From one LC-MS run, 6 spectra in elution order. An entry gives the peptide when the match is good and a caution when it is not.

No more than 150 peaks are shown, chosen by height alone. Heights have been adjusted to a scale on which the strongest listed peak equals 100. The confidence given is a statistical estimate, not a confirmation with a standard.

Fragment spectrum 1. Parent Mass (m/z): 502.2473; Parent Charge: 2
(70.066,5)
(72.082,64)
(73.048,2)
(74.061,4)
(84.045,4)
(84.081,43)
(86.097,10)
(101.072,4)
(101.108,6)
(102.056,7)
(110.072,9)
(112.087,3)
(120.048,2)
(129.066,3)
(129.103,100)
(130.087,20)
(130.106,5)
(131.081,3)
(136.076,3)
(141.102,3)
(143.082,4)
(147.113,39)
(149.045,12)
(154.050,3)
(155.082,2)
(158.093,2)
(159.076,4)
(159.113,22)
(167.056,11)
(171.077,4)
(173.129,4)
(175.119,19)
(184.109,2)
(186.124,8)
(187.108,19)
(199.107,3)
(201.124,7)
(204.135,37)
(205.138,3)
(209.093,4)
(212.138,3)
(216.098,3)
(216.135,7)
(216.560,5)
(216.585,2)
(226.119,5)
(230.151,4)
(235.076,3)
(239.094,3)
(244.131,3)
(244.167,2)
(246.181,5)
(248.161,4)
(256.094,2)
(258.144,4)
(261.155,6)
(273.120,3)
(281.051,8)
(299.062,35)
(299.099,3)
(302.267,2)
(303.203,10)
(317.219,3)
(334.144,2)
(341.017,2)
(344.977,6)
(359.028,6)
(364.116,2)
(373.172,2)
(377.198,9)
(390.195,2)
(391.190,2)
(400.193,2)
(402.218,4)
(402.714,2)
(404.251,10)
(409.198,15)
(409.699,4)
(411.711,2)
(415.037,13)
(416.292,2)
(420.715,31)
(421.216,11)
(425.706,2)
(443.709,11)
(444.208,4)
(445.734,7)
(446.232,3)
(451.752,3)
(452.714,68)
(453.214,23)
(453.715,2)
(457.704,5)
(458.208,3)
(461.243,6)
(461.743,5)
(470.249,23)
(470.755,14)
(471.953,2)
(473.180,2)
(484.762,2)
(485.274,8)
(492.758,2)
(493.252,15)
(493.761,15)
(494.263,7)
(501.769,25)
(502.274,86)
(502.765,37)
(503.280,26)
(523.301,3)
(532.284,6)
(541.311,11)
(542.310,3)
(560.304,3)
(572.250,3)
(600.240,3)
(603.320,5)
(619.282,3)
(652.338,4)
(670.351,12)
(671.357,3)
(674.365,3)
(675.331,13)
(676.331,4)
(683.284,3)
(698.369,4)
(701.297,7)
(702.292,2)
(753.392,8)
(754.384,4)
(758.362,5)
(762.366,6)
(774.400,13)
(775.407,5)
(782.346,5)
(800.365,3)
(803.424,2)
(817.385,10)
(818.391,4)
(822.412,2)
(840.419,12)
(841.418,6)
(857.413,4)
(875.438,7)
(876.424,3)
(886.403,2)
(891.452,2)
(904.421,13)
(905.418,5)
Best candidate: VSM(ox)EHTVGK
Confidence in the match: firm
Molecular formula: C41H70N12O15S | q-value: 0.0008 | From protein: Voltage dependent anion channel (VDAC, D8LG27) | Order not shown by the fragments: none
Annotation:
72.082	Imm-V
74.061	Imm-T
84.045	Imm-E-H2O
84.081	Imm-K-NH3
101.108	Imm-K
102.056	Imm-E
110.072	Imm-H
129.103	y1-H2O
130.087	y1-NH3
130.106	y1-H2O isotope
147.113	y1
159.113	a2
186.124	y2-H2O
187.108	b2
204.135	y2
205.138	y2 isotope
258.144	internal-TVG
303.203	y3
334.144	b3
364.116	internal-SM(ox)E
377.198	y7-CH4SO^2+
400.193	y7-H2O^2+
404.251	y4
409.198	y7^2+
409.699	y7^2+ isotope
420.715	y8-CH4SO^2+
421.216	y8-CH4SO^2+ isotope
443.709	y8-H2O^2+
444.208	y8-H2O^2+ isotope
452.714	y8^2+
453.214	y8^2+ isotope
453.715	y8^2+ 2nd isotope
470.249	prec-CH4SO^2+
523.301	y5-H2O
541.311	y5
542.310	y5 isotope
572.250	a5
600.240	b5
652.338	y6-H2O
670.351	y6
671.357	y6 isotope
683.284	b6-H2O
701.297	b6
753.392	y7-CH4SO
782.346	b7-H2O
800.365	b7
817.385	y7
818.391	y7 isotope
840.419	y8-CH4SO
841.418	y8-CH4SO isotope
886.403	y8-H2O
904.421	y8
905.418	y8 isotope

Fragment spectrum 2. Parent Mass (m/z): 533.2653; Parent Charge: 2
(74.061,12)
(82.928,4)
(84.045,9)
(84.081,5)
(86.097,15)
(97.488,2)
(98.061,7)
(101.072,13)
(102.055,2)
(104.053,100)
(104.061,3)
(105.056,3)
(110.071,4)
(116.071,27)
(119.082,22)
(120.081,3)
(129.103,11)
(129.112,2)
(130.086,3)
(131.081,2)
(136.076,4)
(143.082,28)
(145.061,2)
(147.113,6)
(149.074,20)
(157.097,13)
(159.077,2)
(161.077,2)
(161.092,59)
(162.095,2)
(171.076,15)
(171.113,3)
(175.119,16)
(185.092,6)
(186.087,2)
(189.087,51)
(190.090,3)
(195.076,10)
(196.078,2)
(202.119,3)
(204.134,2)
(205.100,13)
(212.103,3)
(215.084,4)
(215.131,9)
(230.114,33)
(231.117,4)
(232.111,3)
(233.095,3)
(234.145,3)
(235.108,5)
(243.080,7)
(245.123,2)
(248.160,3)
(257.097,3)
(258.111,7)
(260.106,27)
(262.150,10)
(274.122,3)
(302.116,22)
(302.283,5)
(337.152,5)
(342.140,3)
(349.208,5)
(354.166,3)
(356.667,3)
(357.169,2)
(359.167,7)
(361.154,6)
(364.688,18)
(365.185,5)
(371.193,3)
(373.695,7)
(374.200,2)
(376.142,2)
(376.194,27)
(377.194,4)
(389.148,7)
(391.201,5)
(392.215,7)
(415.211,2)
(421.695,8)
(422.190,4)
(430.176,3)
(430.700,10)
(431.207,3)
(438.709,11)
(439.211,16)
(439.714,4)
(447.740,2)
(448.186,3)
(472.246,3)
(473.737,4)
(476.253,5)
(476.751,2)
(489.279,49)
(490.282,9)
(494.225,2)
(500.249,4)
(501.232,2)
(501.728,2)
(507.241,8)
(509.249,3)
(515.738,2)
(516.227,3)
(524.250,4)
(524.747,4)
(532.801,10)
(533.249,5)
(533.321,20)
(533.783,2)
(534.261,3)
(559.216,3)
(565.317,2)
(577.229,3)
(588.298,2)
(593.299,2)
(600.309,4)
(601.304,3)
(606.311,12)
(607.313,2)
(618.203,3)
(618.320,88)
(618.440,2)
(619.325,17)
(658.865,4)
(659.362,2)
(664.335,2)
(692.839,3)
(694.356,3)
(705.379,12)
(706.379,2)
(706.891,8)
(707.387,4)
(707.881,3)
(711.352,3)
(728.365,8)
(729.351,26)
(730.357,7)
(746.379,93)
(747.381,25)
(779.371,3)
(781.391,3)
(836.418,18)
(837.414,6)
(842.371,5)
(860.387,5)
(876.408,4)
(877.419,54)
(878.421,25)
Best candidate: TQMVVDGTSK
Confidence in the match: good
Molecular formula: C43H76N12O17S | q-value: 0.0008 | From protein: Glyceraldehyde-3-phosphate dehydrogenase (GAP, D7FSU9) | Order not shown by the fragments: T1-Q2, G7-T8
Annotation:
74.061	a1
84.045	Imm-Q-NH3
84.081	Imm-K-NH3
101.072	Imm-Q
104.053	Imm-M
105.056	Imm-M isotope
129.103	y1-H2O
130.086	y1-NH3
147.113	y1
202.119	a2
212.103	b2-H2O
230.114	b2
231.117	b2 isotope
234.145	y2
361.154	b3
392.215	y4
473.737	y9-H2O^2+
507.241	y5
588.298	y6-H2O
606.311	y6
607.313	y6 isotope
705.379	y7
706.379	y7 isotope
836.418	y8
837.414	y8 isotope

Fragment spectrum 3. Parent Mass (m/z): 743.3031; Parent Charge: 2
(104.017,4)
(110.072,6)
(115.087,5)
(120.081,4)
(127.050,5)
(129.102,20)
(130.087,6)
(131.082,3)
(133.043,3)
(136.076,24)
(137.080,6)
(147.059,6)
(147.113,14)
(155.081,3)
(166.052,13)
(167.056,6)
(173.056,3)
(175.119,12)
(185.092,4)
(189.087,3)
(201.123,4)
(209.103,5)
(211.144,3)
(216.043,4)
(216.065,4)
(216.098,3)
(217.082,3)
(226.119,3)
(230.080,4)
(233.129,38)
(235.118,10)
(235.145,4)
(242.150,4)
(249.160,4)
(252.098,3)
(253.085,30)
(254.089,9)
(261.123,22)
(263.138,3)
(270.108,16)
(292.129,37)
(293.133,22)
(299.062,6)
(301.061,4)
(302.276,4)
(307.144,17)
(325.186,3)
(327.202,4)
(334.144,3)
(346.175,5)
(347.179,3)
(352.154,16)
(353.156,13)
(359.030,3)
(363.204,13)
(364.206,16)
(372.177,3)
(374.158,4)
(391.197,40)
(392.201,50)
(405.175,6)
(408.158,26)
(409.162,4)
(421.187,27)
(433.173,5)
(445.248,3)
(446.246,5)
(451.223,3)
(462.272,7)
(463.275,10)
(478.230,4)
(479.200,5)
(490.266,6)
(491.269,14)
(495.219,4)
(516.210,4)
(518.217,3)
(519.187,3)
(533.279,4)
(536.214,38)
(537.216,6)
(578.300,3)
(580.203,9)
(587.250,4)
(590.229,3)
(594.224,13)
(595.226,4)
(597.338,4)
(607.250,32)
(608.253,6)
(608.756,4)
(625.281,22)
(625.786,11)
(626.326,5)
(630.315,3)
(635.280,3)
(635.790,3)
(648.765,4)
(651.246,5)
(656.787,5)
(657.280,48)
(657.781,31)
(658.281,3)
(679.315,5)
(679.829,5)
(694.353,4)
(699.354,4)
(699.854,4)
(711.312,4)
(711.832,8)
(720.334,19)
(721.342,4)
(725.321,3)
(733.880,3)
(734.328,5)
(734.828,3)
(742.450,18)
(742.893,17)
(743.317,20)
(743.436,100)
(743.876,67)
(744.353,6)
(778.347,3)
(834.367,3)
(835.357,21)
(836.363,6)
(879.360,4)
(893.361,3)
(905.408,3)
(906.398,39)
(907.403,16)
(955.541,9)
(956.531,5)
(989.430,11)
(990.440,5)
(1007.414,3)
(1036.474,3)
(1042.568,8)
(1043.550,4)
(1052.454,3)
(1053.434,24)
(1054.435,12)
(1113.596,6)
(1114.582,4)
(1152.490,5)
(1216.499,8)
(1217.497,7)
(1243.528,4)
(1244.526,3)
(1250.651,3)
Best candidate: GDPYM(ox)ADIAN(deam)NC(cam)K
Confidence in the match: firm
Molecular formula: C60H92N16O24S2 | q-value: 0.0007 | From protein: Photosystem II 11 kDa protein (PSB, D8LJ72) | Order not shown by the fragments: G1-D2
Annotation:
129.102	y1-H2O
130.087	y1-NH3
133.043	Imm-C(cam)
136.076	Imm-Y
137.080	Imm-Y isotope
147.113	y1
173.056	b2
252.098	b3-H2O
270.108	b3
307.144	y2
352.154	y6-NH3^2+
405.175	a4
408.158	internal-PYM(ox)
409.162	internal-PYM(ox) isotope
421.187	y3
433.173	b4
479.200	internal-PYM(ox)A
516.210	b5-CH4SO
518.217	y9-H2O^2+
519.187	y4-NH3
536.214	y4
537.216	y4 isotope
580.203	b5
587.250	b6-CH4SO
590.229	y5-NH3
594.224	internal-PYM(ox)AD
595.226	internal-PYM(ox)AD isotope
607.250	y5
608.253	y5 isotope
625.281	y11-CH4SO^2+
625.786	y11-CH4SO^2+ isotope
648.765	y11-NH3^2+
651.246	b6
657.280	y11^2+
657.781	y11^2+ isotope
658.281	y11^2+ 2nd isotope
720.334	y6
721.342	y6 isotope
835.357	y7
836.363	y7 isotope
879.360	b8
906.398	y8
907.403	y8 isotope
989.430	y9-CH4SO
990.440	y9-CH4SO isotope
1053.434	y9
1054.435	y9 isotope
1216.499	y10
1217.497	y10 isotope

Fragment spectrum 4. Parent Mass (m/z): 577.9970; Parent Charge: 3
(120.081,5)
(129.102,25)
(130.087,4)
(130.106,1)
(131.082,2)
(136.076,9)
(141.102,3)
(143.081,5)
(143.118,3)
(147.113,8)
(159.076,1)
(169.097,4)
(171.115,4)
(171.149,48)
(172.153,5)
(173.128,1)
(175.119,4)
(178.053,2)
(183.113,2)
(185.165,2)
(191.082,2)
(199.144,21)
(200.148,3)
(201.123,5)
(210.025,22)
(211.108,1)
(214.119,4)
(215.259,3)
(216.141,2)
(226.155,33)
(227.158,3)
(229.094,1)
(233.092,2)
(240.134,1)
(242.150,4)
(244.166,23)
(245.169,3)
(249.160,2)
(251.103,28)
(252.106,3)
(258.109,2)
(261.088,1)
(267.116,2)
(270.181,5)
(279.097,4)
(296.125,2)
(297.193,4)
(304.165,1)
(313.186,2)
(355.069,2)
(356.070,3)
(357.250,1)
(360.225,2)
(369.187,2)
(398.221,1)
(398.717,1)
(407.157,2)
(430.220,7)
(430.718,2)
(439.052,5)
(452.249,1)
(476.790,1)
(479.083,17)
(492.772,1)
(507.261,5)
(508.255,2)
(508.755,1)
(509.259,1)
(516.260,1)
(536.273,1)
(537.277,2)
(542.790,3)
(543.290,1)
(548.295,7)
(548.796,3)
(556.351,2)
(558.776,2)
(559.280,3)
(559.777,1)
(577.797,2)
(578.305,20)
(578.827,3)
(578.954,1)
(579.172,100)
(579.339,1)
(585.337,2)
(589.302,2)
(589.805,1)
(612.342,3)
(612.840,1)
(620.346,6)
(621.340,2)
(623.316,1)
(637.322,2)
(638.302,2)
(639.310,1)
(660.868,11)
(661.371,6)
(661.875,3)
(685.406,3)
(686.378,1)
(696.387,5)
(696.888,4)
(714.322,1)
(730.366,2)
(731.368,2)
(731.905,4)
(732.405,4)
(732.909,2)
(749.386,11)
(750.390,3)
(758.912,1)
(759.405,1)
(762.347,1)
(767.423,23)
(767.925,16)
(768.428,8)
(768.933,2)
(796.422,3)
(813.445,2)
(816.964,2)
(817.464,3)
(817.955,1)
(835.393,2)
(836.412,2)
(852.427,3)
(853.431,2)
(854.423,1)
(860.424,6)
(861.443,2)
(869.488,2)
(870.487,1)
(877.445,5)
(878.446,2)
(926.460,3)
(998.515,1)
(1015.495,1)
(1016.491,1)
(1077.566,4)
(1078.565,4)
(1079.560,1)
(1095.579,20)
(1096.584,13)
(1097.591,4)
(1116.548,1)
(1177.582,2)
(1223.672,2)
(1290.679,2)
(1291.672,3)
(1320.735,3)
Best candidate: VVAAAPKPQGN(deam)INNLPK
Confidence in the match: tentative
Alternative assignments: VVAAAPKPQ(deam)GNINNLPK - speculative; VVAAAPKPQGNINN(deam)LPK - speculative; VVAAAPKPQGNIN(deam)NLPK - speculative
These differ only in where the modification sits.
From protein: RxLR effector protein (Esi_0022_0100, D8LIG5)
Annotation, taking the likeliest candidate:
129.102	y1-H2O
130.087	y1-NH3
130.106	y1-H2O isotope
147.113	y1
171.149	a2
172.153	a2 isotope
199.144	b2
200.148	b2 isotope
214.119	internal-AAA
226.155	y2-H2O
227.158	y2-H2O isotope
240.134	internal-AAP
242.150	internal-VAA
244.166	y2
245.169	y2 isotope
270.181	b3
297.193	internal-APK
313.186	internal-VAAA
357.250	y3
398.717	y7-NH3^2+
548.295	y10^2+
548.796	y10^2+ isotope
585.337	y5
612.342	y11^2+
612.840	y11^2+ isotope
623.316	internal-PKPQGN(deam)
660.868	y12^2+
661.371	y12^2+ isotope
661.875	y12^2+ 2nd isotope
696.387	y13^2+
696.888	y13^2+ isotope
731.905	y14^2+
732.405	y14^2+ isotope
732.909	y14^2+ 2nd isotope
758.912	y15-NH3^2+
767.423	y15^2+
767.925	y15^2+ isotope
768.428	y15^2+ 2nd isotope
768.933	y15^2+ 3rd isotope
796.422	y7-NH3
813.445	y7
816.964	y16^2+
817.464	y16^2+ isotope
1095.579	y10
1096.584	y10 isotope
1097.591	y10 2nd isotope
1223.672	y11
1320.735	y12

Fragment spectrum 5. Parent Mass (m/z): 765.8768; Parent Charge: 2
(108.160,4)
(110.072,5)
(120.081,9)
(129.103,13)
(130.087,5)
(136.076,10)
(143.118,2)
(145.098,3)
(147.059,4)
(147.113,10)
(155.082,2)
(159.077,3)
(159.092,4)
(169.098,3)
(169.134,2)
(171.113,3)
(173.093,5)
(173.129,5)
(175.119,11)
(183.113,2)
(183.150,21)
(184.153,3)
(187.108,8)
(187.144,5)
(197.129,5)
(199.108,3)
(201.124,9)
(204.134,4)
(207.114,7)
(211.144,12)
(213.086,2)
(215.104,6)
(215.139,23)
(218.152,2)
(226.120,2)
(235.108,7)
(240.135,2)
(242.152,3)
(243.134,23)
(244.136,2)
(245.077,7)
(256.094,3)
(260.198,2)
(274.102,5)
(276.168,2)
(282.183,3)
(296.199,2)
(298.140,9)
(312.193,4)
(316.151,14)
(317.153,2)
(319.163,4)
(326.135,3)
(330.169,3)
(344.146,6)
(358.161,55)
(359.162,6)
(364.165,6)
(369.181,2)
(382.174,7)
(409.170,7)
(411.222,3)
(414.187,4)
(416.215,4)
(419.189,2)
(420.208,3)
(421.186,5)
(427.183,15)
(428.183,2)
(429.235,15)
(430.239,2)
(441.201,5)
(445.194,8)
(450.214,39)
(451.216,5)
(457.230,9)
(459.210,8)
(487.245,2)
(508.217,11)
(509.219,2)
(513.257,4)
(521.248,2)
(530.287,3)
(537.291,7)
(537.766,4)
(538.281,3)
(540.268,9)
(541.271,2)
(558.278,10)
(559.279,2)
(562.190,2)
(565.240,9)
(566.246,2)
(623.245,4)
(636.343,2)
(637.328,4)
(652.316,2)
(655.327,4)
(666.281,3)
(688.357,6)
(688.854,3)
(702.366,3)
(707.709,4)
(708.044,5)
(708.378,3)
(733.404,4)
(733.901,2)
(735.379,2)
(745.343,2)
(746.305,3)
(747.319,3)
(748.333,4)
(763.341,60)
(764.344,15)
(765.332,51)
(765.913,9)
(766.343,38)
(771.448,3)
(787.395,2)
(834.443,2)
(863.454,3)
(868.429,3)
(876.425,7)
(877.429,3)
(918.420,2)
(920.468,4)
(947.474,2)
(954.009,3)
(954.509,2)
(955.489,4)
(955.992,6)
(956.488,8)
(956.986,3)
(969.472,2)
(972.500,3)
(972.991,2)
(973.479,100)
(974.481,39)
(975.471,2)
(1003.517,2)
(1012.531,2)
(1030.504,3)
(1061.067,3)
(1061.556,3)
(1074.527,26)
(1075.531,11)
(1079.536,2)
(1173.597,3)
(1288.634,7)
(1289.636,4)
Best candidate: IEDVTPIPTDC(pam)TR
Confidence in the match: fair
Annotation:
171.113	internal-TP-CO
173.129	internal-VT-CO
175.119	y1
183.113	internal-VT-H2O
183.150	internal-PI-CO
184.153	internal-PI-CO isotope
187.108	internal-DV-CO
199.108	internal-TP
201.124	internal-VT
211.144	internal-PI
215.104	internal-DV
215.139	a2
243.134	b2
244.136	b2 isotope
245.077	internal-ED
276.168	y2
298.140	internal-DVT-H2O
312.193	internal-TPI
316.151	internal-DVT
317.153	internal-DVT isotope
326.135	internal-EDV-H2O
330.169	a3
344.146	internal-EDV
358.161	b3
359.162	b3 isotope
382.174	y6^2+
429.235	a4
430.239	a4 isotope
445.194	internal-EDVT
450.214	y3
451.216	y3 isotope
457.230	b4
487.245	y8^2+
537.766	y9^2+
540.268	b5-H2O
541.271	b5-H2O isotope
558.278	b5
559.279	b5 isotope
565.240	y4
566.246	y4 isotope
655.327	b6
763.341	y6
764.344	y6 isotope
876.425	y7
877.429	y7 isotope
973.479	y8
974.481	y8 isotope
1074.527	y9
1075.531	y9 isotope
1173.597	y10
1288.634	y11
1289.636	y11 isotope

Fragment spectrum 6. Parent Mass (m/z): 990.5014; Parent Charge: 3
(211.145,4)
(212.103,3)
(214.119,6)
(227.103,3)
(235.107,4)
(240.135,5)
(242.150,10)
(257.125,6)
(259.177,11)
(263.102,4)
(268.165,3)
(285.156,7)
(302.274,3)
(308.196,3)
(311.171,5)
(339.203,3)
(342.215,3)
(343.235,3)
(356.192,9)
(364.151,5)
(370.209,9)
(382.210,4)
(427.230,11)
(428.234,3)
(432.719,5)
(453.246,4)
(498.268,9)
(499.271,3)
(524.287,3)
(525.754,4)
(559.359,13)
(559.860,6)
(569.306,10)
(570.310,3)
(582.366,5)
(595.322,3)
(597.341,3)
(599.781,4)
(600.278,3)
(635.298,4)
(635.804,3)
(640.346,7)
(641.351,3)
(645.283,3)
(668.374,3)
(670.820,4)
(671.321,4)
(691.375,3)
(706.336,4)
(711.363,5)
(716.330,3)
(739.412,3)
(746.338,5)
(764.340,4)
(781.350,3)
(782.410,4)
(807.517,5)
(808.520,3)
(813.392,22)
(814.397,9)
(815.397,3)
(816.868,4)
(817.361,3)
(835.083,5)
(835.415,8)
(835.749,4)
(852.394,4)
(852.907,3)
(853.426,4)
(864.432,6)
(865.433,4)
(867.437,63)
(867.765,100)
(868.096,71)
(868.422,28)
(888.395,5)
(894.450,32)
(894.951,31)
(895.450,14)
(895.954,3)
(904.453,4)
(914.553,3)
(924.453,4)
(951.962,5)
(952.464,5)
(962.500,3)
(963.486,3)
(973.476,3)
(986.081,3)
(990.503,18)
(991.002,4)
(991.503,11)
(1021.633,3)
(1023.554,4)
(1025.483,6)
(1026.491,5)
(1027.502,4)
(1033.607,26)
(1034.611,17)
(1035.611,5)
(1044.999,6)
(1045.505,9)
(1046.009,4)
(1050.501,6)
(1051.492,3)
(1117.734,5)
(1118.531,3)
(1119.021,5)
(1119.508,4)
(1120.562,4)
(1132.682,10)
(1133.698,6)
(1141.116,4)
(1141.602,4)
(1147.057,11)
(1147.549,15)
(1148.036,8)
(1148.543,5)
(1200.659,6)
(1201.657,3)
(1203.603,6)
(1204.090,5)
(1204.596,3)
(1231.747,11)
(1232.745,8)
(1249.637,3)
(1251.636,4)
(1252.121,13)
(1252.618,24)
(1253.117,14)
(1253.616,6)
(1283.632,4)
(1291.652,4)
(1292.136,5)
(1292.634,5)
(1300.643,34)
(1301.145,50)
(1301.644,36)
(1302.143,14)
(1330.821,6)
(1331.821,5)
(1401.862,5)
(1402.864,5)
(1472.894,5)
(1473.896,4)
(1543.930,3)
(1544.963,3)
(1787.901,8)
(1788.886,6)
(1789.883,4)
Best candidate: IGAQPPLGFWDPLGLLEDADQERFER
Confidence in the match: good
Molecular formula: C135H201N35O41 | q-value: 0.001 | Order not shown by the fragments: I1-A3, P12-D18, A19-D20, Q21-R26
Annotation:
242.150	b3
257.125	internal-GAQ
268.165	internal-PLG
308.196	internal-PPL
342.215	a4
370.209	b4
432.719	y6^2+
525.754	y8^2+
864.432	y6
865.433	y6 isotope
894.450	y15^2+
894.951	y15^2+ isotope
895.450	y15^2+ 2nd isotope
895.954	y15^2+ 3rd isotope
951.962	y16^2+
952.464	y16^2+ isotope
990.503	prec^3+
1044.999	y17^2+
1045.505	y17^2+ isotope
1046.009	y17^2+ 2nd isotope
1050.501	y8
1118.531	y18^2+
1147.057	y19^2+
1147.549	y19^2+ isotope
1203.603	y20^2+
1251.636	b23-NH3^2+
1252.121	y21^2+
1252.618	y21^2+ isotope
1253.117	y21^2+ 2nd isotope
1253.616	y21^2+ 3rd isotope
1291.652	y22-H2O^2+
1292.136	y22-NH3^2+
1292.634	y22-NH3^2+ isotope
1300.643	y22^2+
1301.145	y22^2+ isotope
1301.644	y22^2+ 2nd isotope
1302.143	y22^2+ 3rd isotope
1787.901	y15

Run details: Taxon: Ectocarpus siliculosus. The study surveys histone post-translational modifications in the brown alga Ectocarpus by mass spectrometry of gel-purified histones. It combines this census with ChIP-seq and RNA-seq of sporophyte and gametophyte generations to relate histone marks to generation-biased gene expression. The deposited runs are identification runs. Sample details: strain: Ec32; material: histones from isolated nuclei; extract: acid-extracted histones, SDS-PAGE gel band, protease digest. The protein sample was treated with trypsin for digestion. Tandem mass spectra were obtained on Q Exactive HF-X by means of HCD fragmentation.